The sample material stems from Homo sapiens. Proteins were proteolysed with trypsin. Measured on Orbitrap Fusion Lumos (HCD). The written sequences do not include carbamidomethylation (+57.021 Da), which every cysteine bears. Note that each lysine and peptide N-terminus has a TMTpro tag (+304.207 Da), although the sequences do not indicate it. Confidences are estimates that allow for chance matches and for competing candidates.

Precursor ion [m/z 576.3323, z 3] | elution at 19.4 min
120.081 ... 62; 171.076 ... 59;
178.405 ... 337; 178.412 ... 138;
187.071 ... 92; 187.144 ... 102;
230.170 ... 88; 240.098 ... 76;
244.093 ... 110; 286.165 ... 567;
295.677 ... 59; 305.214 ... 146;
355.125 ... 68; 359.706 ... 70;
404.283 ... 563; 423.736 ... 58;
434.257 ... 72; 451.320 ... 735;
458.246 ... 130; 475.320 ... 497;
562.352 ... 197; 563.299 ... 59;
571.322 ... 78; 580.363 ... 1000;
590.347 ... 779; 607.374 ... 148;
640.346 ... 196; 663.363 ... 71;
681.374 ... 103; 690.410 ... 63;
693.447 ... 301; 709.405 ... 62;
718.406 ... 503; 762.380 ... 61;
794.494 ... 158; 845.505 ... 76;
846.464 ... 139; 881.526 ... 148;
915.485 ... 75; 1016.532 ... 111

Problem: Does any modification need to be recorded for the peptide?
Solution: No reportable modification.

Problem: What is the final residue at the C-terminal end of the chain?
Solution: Lysine [K].

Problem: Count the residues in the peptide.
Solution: It has 10 residues.

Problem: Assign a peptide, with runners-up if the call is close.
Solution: VADQQSTLEK (very strong)

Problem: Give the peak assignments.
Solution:
AD internal 187.071
DQ internal 244.093
tag ion 305.214
b1 404.283
y1 451.320
b2 475.320
a3 562.352
y2 580.363
b3 590.347
a4 690.410
y3 693.447
b4 718.406
y4 794.494
b5 846.464
y5 881.526
b6-H2O 915.485
b7-H2O 1016.532

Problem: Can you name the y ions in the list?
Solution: y1, y2, y3, y4 and y5.

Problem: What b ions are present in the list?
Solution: b1, b2, b3, b4 and b5.

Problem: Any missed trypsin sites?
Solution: Missed cleavages: none.